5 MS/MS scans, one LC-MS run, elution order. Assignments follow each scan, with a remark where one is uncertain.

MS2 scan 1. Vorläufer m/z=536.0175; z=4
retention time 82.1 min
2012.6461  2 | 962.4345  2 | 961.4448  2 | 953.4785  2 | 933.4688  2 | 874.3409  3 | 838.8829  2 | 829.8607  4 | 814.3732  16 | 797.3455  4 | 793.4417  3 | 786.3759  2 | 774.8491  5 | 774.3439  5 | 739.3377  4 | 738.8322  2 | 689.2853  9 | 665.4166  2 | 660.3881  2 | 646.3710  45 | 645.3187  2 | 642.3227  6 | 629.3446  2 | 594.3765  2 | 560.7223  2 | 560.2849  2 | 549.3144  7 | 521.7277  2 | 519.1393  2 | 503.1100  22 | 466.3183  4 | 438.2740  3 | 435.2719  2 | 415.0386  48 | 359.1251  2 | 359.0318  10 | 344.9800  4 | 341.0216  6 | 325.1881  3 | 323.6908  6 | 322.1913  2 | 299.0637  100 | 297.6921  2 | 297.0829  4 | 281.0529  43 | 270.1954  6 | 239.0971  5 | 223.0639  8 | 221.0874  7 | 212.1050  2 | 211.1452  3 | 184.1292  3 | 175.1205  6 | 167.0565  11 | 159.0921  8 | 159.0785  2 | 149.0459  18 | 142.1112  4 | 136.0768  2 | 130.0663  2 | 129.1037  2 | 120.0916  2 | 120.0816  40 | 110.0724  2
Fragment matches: 689.2853: y12^2; 738.8322: y13^2; 774.3439: y14^2; 270.1954: b2; 184.1292: b3^2; 466.3183: b4; 594.3765: b5; 297.6921: b5^2; 665.4166: b6; 129.1037: y1-H2O; 829.8607: y15-NH3^2; 175.1205: b3-H2O^2; 110.0724: imm. H; 159.0921: imm. W; 774.8491: y14^2+i
Match: RIPVQAVWAGWGHASENPK plus a calcium ion in place of two protons (+37.947 Da), site not determined
Match confidence: 0.40

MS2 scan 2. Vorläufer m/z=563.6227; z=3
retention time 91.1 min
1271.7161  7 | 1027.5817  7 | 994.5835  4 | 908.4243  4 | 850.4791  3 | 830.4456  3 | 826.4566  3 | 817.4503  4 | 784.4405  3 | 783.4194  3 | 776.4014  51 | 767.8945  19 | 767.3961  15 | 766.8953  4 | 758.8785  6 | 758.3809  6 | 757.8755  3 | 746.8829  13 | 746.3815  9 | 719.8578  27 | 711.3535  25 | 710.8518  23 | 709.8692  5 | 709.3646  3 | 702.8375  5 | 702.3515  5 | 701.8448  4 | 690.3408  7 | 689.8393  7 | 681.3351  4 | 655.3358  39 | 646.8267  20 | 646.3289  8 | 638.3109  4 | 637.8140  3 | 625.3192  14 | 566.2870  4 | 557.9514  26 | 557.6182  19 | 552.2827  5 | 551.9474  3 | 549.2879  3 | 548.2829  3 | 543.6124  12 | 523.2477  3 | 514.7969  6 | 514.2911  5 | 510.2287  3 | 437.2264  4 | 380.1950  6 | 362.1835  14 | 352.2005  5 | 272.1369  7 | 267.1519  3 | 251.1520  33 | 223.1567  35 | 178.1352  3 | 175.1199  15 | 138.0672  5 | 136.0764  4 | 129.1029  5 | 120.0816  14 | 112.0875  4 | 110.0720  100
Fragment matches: none
Match: none found

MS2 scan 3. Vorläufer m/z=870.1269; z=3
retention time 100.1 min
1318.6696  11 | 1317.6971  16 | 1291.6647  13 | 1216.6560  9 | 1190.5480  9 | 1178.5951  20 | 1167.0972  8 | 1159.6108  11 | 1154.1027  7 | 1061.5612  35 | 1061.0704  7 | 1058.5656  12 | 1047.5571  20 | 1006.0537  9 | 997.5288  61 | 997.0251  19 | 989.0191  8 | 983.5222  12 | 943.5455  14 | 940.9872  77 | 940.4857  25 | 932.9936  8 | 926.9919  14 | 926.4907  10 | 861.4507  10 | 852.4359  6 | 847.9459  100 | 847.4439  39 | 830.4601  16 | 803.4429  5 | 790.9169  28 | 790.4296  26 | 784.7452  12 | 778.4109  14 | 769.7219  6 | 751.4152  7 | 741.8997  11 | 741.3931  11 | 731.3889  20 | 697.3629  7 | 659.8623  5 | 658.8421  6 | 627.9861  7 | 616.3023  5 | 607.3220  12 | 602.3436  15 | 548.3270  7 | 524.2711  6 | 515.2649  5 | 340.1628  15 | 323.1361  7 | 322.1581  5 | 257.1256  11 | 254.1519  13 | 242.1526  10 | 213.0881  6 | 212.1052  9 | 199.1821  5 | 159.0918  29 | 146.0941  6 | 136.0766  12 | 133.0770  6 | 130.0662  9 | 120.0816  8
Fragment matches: 602.3436: y4; 731.3889: y5; 830.4601: y6; 943.5455: y7; 1058.5656: y8; 1159.6108: y9; 1216.6560: y10; 1317.6971: y11; 242.1526: b2; 607.3220: b5; 803.4429: b7; 1047.5571: b9; 524.2711: b9^2; 1178.5951: b10; 1291.6647: b11; 1061.0704: y18-H2O^2; 1061.5612: y18-NH3^2; 515.2649: b9-H2O^2; 159.0918: imm. W
Match: LQVEHPVTE(+14.02)MITGTDLVEWQLR
Match confidence: 0.85
Modifications: methylation on E9
Calculated mass: 2607.3367 Da
Error: +8.5 ppm
Share of listed intensity explained: 28%
Backbone bonds with an ion: 13 of 21
Protein match: Methylcrotonoyl-CoA carboxylase subunit alpha, mitochondrial (MCCC1, Q96RQ3)

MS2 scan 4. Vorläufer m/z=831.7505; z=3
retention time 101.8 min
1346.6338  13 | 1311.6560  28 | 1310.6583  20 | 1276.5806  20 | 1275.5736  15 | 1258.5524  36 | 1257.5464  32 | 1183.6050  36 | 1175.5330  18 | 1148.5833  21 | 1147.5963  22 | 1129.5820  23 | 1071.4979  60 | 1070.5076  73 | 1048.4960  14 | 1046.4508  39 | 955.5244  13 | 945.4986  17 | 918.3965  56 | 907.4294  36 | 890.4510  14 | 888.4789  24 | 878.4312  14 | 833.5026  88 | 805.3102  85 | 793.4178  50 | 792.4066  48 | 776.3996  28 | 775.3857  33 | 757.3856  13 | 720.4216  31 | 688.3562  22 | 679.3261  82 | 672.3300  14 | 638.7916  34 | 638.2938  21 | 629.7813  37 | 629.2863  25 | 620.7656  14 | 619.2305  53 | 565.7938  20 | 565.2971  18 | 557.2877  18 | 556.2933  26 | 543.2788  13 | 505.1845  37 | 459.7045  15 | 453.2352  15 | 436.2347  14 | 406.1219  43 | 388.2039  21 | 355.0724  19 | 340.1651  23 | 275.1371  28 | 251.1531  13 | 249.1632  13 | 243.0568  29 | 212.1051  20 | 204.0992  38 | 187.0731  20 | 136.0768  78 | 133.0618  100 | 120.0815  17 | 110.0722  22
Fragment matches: 453.2352: y3; 679.3261: y5; 340.1651: y5^2; 792.4066: y6; 907.4294: y7; 1070.5076: y8; 1183.6050: y9; 1346.6338: y10; 688.3562: b5; 775.3857: b6; 388.2039: b6^2; 888.4789: b7; 945.4986: b8; 1147.5963: b10; 1310.6583: b11; 543.2788: b4-NH3; 757.3856: b6-H2O; 436.2347: b7-NH3^2; 1129.5820: b10-H2O; 565.2971: b10-H2O^2; 565.7938: b10-NH3^2; 120.0815: imm. F; 136.0768: imm. Y; 1311.6560: b11+i
Match: (+57.02)-RFQAQSLGTTYIYDIPEMFR
Match confidence: 0.40

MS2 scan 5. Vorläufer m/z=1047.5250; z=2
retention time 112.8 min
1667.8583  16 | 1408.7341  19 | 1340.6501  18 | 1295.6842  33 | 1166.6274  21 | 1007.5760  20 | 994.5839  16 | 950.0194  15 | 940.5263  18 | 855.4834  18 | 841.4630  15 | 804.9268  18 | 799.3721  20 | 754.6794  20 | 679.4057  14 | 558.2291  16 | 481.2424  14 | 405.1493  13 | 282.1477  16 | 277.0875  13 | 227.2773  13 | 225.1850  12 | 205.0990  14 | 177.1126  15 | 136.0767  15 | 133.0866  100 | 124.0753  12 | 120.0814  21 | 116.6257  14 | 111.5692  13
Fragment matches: 1166.6274: y10; 1295.6842: y11; 282.1477: b3; 558.2291: b5; 799.3721: b7; 405.1493: internal EM(+15.99)Q; 136.0767: imm. Y
Match: AD(-18.01)LEM(+15.99)QIESLTEELAYLK
Match confidence: 0.35

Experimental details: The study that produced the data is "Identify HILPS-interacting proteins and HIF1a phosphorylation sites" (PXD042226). Species: Homo sapiens. Conditions of this sample: material: RNA pull-down eluate; treatment: bait: biotinylated antisense HILPS RNA (control). Proteins were digested with trypsin. MS2 spectra: HCD, acquired on Q Exactive.